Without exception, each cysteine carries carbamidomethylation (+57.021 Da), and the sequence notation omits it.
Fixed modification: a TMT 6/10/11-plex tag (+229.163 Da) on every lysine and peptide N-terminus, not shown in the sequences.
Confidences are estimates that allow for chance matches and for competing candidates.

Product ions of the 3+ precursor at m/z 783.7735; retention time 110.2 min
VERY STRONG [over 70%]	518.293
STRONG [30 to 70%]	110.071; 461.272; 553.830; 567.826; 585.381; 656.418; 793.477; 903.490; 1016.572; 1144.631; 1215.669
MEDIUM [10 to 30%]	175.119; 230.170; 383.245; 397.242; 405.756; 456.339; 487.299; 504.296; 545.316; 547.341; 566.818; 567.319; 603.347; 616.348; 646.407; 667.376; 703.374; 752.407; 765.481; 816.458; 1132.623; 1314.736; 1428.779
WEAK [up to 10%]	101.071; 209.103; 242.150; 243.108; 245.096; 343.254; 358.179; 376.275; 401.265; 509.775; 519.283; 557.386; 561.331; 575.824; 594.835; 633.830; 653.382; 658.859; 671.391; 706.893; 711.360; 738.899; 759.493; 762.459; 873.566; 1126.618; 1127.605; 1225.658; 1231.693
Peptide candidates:
1. ILEAHQNVAQLSLSEAQLR (prob. 0.99)
Calculated monoisotopic mass: 2348.3015 Da
Bond coverage: 15 of 18
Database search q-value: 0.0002
Protein: PH domain-containing protein (FERMT3, A0ABI8AMF2)
Taxon: Felis catus
Neutral mass: 2348.299 Da
Stretches of unproven order: S14-E15, A16-L18
Ions assigned: b7 2+ = 518.293, b4 = 656.418, y11 = 1215.669, b8 2+ = 567.826, b6 2+ = 461.272, y8 = 903.490, b3 = 585.381, y9 = 1016.572, Imm-H = 110.071, y10 = 1144.631, b5 = 793.477, b5 2+ = 397.242, b9 2+ = 603.347, tag ion = 230.170, y13 = 1428.779, y7 = 816.458, y6 = 703.374, y4 = 487.299, b10 2+ = 667.376, a5 = 765.481, y1 = 175.119, y12 = 1314.736, b2 = 456.339, b10-NH3 2+ = 658.859, y10-NH3 = 1127.605, b7-NH3 2+ = 509.775, b1 = 343.254, b9-NH3 2+ = 594.835, a3 = 557.386, int. QN = 243.108, Imm-Q = 101.071, y10-H2O = 1126.618, int. AH = 209.103, int. QL = 242.150

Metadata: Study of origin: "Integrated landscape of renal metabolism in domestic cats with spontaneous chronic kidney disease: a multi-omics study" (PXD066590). organism=Felis catus. Recorded for this sample: material: kidney medulla. Proteins were proteolysed with trypsin. Acquisition was done on Orbitrap Fusion Lumos.